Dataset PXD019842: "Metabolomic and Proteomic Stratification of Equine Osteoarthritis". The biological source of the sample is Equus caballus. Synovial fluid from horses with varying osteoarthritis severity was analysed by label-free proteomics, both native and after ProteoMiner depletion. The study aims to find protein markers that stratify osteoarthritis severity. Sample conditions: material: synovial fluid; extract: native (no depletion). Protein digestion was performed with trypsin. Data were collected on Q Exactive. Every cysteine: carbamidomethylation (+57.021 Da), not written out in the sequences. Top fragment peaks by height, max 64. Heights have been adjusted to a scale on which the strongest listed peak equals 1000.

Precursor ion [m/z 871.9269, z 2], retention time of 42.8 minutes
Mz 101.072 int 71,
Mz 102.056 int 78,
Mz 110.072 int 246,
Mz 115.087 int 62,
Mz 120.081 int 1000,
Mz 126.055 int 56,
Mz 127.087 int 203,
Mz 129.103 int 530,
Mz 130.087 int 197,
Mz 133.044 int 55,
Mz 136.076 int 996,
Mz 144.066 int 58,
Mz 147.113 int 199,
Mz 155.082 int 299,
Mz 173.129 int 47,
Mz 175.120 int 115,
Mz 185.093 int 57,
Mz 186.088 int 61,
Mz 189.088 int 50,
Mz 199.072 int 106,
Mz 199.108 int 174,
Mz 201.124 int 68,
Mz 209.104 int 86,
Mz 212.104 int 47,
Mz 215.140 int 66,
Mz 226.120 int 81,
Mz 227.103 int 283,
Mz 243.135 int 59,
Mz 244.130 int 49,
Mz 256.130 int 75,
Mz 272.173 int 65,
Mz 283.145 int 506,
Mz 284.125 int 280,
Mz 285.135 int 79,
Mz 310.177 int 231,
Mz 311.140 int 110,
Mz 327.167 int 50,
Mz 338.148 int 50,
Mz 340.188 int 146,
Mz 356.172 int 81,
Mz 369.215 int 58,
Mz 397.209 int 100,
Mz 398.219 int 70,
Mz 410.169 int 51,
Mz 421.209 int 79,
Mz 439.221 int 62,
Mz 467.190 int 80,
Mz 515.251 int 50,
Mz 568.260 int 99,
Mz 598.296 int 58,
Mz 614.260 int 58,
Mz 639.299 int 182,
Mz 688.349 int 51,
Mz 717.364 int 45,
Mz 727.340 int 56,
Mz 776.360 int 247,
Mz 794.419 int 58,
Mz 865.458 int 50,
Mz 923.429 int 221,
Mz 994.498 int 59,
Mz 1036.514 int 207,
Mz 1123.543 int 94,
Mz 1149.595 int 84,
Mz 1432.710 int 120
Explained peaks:
ion	m/z
immonium E	102.056
immonium H	110.072
immonium F	120.081
int GP-CO	127.087
y1-H2O	129.103
y1-NH3	130.087
immonium Y	136.076
y1	147.113
int GP	155.082
int PE-CO	199.108
int HA	209.104
int EL-CO	215.140
int PE	227.103
int EL	243.135
a2	283.145
int GPE	284.125
int FH	285.135
y2	310.177
b2	311.140
int HAE	338.148
int PEL	340.188
int FHA	356.172
int GPEL	397.209
int LFH	398.219
y3-H2O	421.209
y3	439.221
int HAEE	467.190
y4	568.260
y5	639.299
y11^2	688.349
y6	776.360
y7	923.429
y8	1036.514
y9	1149.595
y12	1432.710
Peptide call: FYGPELLFHAEEYK (99%)
Cleavages seen: 11 of 13
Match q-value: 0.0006
From protein: Albumin (ALB, P35747)
Measured neutral mass: 1741.839 Da